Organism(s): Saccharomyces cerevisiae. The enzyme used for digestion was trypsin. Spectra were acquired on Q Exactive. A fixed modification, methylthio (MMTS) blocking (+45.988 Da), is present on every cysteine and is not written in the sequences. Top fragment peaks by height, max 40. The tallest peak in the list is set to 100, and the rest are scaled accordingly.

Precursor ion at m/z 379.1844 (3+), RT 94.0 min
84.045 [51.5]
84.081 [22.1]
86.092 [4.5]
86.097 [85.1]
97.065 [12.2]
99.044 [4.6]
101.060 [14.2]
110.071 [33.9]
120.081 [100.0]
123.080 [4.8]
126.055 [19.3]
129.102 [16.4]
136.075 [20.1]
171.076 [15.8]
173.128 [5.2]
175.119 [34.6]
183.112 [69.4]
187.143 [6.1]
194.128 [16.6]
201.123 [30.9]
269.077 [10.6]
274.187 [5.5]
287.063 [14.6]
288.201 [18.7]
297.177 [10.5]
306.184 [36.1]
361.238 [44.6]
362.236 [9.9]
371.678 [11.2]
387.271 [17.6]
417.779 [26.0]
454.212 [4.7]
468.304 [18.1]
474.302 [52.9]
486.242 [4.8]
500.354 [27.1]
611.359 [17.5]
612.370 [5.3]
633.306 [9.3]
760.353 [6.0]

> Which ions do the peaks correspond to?
175.119 = y1 +R; 274.187 = y2 +V; 387.271 = y3 +L; 474.302 = y4 +S; 611.359 = y5 +H; 306.184 = y5(2+); 760.353 = y6 +C; 454.212 = y7(2+) +F; 297.177 = y5-18(2+); 371.678 = y6-18(2+); 201.123 = a2; 287.063 = CH internal; 84.045 = immonium E-18; 86.097 = immonium L/I; 110.071 = immonium H; 120.081 = immonium F

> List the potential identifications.
EVFCHSLVR, probability 0.99

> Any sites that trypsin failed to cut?
No.

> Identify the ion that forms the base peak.
m/z 120.081 represents immonium F, namely the immonium ion of phenylalanine.

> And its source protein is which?
Valine--tRNA ligase, mitochondrial (VAS1, P07806), residues 689 to 697.